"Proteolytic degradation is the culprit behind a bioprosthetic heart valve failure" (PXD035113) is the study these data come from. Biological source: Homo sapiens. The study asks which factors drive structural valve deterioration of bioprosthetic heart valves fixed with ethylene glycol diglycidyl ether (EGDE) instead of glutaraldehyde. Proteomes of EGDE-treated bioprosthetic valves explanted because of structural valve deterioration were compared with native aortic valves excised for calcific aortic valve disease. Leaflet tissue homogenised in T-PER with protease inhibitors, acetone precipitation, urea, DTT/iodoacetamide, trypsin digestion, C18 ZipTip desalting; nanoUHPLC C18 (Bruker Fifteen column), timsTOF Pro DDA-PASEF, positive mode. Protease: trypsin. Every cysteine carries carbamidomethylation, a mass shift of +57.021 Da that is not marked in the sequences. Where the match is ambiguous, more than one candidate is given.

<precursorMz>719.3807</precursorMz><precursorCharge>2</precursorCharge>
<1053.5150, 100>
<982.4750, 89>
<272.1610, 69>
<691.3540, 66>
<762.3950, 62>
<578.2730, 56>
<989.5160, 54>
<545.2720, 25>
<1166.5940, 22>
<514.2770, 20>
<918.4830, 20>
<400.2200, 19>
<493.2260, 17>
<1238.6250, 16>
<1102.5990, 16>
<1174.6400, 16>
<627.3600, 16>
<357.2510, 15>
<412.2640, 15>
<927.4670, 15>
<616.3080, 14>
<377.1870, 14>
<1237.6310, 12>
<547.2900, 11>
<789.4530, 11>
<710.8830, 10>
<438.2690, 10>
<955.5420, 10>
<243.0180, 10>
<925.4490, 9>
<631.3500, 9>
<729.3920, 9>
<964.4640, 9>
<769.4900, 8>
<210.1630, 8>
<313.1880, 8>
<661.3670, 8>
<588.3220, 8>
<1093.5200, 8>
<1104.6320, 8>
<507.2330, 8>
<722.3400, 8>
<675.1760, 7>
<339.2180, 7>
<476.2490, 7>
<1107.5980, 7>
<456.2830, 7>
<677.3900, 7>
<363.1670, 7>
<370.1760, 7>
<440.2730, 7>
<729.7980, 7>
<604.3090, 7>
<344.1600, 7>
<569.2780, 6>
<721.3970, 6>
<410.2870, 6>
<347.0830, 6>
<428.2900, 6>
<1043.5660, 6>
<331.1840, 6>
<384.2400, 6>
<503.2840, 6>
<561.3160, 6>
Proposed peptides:
  TVAIAGYALAQM[+15.9949]GR: 0.99
Chemical formula: C62H104N18O19S; Intensity explained: 60%; Bond coverage: 9 of 13; Protein match: Complement C3 (C3, P01024); Residues: 1188-1201; Species: Homo sapiens; Termini: one end was not made by the enzyme
Fragment assignments:
b3 272.1610
int. LAQ 313.1880
int. AGYA 363.1670
b5-H2O 438.2690
b5 456.2830
y4 507.2330
y5 578.2730
y6-CH4SO 627.3600
y6 691.3540
b8-H2O 729.3920
y7 762.3950
y9-CH4SO 918.4830
y8 925.4490
y9 982.4750
y10-CH4SO 989.5160
y10 1053.5150
y11-CH4SO 1102.5990
y11 1166.5940
y12 1237.6310
y12 M+1 1238.6250